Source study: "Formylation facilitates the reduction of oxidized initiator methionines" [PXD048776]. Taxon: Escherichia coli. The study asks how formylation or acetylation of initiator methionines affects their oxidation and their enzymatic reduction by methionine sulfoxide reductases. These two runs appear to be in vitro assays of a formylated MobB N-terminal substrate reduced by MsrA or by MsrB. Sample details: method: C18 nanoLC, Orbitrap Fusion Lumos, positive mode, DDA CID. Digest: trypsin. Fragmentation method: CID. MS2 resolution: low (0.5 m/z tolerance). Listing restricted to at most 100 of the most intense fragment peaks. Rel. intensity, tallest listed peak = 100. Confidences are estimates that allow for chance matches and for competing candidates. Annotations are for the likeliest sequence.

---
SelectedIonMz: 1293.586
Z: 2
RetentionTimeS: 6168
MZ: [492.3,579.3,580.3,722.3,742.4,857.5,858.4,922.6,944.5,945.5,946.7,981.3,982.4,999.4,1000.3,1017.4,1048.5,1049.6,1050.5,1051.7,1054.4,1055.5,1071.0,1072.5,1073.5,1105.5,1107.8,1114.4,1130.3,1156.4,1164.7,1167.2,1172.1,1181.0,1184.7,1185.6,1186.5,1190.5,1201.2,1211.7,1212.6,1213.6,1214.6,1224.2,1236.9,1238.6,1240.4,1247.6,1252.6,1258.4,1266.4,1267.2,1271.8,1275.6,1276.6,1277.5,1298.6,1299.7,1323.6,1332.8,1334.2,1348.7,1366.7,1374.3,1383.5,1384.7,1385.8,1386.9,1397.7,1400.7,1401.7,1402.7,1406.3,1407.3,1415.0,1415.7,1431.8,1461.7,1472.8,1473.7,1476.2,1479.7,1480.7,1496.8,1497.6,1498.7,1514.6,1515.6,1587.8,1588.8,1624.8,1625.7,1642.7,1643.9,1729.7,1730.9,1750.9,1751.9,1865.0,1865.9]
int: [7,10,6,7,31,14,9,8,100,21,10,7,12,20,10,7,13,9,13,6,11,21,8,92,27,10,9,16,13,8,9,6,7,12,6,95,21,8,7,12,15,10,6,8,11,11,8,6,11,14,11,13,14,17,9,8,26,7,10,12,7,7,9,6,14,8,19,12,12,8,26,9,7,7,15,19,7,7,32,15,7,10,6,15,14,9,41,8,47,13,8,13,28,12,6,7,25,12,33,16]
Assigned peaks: 492.3 = y4; 579.3 = y5; 742.4 = y6; 857.5 = y7; 944.5 = y8; 1072.5 = y9; 1185.6 = y10; 1298.6 = y11; 1385.8 = y12; 1472.8 = y13; 1587.8 = y14; 1750.9 = y15; 1865.0 = y16; 1071.0 = y18^2; 1172.1 = y20^2; 722.3 = b6; 999.4 = b8; 1114.4 = b9; 1401.7 = b12; 1514.6 = b13; 1642.7 = b14; 1729.7 = b15; 1055.5 = y9-17; 981.3 = b8-18; 982.4 = b8-17; 1383.5 = b12-18; 1496.8 = b13-18; 1624.8 = b14-18; 1625.7 = b14-17; 858.4 = y7 isotope; 945.5 = y8 isotope; 1000.3 = b8 isotope; 1073.5 = y9 isotope; 1186.5 = y10 isotope; 1299.7 = y11 isotope; 1386.9 = y12 isotope; 1402.7 = b12 isotope; 1473.7 = y13 isotope; 1497.6 = b13-18 isotope; 1515.6 = b13 isotope; 1588.8 = y14 isotope; 1643.9 = b14 isotope; 1730.9 = b15 isotope; 1751.9 = y15 isotope; 1865.9 = y16 isotope
Rank 1: DQSDIYNYDSSLLQSDYSGLFR [0.99]
Modified residues: none
Theoretical neutral mass: 2585.1558 Da
Intensity explained: 65%
Neutral mass: 2585.157 Da